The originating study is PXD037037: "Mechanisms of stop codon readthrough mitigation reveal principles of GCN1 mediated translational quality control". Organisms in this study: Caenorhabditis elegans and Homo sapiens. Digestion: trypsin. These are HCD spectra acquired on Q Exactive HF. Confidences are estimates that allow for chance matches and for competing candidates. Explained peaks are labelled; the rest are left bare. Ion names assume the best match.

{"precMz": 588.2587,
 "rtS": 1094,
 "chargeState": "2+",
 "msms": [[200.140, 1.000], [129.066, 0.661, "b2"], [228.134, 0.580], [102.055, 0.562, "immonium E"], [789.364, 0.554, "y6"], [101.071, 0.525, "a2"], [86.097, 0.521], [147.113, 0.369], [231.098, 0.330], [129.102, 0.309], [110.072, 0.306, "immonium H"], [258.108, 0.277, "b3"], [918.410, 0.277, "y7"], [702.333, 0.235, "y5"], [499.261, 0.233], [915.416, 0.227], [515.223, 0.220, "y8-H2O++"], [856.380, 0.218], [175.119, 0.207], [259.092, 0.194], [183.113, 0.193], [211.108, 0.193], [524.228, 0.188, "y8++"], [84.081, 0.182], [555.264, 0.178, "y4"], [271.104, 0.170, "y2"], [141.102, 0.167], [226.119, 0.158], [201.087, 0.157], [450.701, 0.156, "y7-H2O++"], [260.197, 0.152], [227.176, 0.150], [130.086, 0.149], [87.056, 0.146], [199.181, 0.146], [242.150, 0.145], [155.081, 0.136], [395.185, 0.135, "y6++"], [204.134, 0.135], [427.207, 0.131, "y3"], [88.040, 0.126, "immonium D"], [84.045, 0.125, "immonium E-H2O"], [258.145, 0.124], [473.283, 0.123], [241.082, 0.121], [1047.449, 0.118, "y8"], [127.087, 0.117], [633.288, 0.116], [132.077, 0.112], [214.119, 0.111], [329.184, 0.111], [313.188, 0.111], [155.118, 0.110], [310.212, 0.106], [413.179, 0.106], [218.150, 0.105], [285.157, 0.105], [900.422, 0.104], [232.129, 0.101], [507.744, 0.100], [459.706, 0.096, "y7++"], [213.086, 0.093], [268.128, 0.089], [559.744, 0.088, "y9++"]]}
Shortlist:
- GAEESFQRHD (99%)
Mods: none | Theoretical neutral mass: 1174.5003 Da | Share of listed intensity explained: 38% | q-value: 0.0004 | Protein: Phosphotransferase (hxk-2, Q9XU15) | Residues: 543-552